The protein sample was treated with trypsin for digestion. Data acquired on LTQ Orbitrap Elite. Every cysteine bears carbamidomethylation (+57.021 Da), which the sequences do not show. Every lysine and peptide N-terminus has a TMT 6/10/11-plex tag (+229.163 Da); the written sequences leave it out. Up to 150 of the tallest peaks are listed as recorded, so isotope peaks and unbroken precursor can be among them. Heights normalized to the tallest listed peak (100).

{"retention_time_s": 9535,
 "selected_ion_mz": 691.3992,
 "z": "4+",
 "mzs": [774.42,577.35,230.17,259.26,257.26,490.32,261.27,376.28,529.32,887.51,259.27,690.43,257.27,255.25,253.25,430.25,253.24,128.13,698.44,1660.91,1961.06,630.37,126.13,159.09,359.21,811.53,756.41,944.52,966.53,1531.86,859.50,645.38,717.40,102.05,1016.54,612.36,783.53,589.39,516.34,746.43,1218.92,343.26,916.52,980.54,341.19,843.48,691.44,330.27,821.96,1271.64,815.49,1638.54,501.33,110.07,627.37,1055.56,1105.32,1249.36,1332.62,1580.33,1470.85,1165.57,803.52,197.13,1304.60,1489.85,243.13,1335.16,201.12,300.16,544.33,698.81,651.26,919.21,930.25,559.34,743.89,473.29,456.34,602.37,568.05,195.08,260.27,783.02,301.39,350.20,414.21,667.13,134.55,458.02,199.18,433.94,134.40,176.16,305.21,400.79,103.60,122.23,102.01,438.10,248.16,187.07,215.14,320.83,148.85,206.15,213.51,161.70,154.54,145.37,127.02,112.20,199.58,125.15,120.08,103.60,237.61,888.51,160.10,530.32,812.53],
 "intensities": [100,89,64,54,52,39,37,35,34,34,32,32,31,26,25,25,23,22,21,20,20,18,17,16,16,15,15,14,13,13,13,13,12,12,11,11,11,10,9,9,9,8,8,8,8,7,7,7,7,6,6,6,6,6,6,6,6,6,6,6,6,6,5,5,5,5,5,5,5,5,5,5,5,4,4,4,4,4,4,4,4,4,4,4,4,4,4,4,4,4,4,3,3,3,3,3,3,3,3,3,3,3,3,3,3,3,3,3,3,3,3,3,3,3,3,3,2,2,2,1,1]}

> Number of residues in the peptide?
20 residues.

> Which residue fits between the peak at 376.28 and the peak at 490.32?
Gap of 114.04 observed, consistent with residue mass 114.04 for asparagine (N).

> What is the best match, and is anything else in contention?
1) EAVTSGLETGKEIGELLSNK | very high

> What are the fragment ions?
ion	m/z
Imm-E	102.05
tag reporter	126.13
tag reporter	128.13
whole tag	230.17
int(GLE)	300.16
b1	359.21
y1	376.28
b2	430.25
y2-NH3	473.29
y2	490.32
a3	501.33
int(TGK)	516.34
b3	529.32
b3 isotope	530.32
int(GKE)	544.33
y3-H2O	559.34
y3	577.35
a4	602.37
b4-H2O	612.36
b4	630.37
int(ETGK)	645.38
b5	717.40
a6	746.43
b6-H2O	756.41
b6	774.42
y5	803.52
b12-H2O++	821.96
a7	859.50
b7	887.51
b7 isotope	888.51
b15++	980.54
b8	1016.54
b11	1531.86
b12	1660.91

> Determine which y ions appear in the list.
y1, y2, y3 and y5.